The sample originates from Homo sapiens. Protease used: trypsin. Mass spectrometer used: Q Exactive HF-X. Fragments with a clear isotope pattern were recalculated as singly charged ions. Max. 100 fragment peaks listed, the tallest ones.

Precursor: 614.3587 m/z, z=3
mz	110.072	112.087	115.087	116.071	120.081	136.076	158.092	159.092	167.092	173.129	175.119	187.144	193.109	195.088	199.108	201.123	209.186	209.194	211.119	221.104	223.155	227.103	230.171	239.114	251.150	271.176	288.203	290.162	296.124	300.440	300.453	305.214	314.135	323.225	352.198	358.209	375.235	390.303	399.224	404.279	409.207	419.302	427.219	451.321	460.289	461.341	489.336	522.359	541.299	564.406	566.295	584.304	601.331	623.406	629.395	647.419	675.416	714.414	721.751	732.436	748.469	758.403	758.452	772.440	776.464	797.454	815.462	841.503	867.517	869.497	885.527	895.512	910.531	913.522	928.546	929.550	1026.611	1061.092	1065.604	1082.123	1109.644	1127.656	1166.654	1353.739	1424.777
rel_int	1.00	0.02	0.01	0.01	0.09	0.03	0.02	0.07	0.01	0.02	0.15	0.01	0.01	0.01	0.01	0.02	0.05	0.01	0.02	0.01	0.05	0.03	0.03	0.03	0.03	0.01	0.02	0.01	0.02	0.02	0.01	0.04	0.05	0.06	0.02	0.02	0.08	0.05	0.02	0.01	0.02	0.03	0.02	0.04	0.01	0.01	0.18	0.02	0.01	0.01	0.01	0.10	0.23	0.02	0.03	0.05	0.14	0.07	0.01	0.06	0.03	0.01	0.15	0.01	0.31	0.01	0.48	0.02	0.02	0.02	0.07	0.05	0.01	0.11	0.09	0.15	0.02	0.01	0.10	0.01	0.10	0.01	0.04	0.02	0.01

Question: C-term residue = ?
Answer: Arginine (R)

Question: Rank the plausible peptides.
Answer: [TMTpro]-IAWTHITIPESLR
Assignment confidence: 0.99

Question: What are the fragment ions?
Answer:
y1: 175.119
y2: 288.203
y3: 375.235
y5: 601.331
y6: 714.414
y7: 815.462
y8: 928.546
y9: 1065.604
y10: 1166.654
b2: 489.336
b3: 675.416
b4: 776.464
b5: 913.522
b6: 1026.611
b7: 1127.656
y1-NH3: 158.092
y2-NH3: 271.176
y3-NH3: 358.209
y5-NH3: 584.304
y7-H2O: 797.454
y8-H2O: 910.531
b4-H2O: 758.452
b5-H2O: 895.512
b7-H2O: 1109.644
a1: 390.303
a2: 461.341
a3: 647.419
a4: 748.469
a5: 885.527
int SL-CO: 173.129
int PE-CO: 199.108
int SL: 201.123
int TH-CO: 211.119
int TH-H2O: 221.104
int HI-CO: 223.155
int PE: 227.103
int TH: 239.114
int HI: 251.150
int PES-H2O: 296.124
int PES: 314.135
int THI: 352.198
int IPES: 427.219
H immonium: 110.072
R-NH3 immonium: 112.087
W immonium: 159.092
whole tag: 305.214

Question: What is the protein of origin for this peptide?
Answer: Toll-interacting protein (TOLLIP, Q9H0E2), residues 131 to 143.

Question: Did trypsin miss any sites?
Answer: Count: 0.

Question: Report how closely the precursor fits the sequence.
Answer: The computed m/z is 614.3583; the error is therefore +0.6 ppm.

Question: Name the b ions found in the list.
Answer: b2, b3, b4, b5, b6 and b7.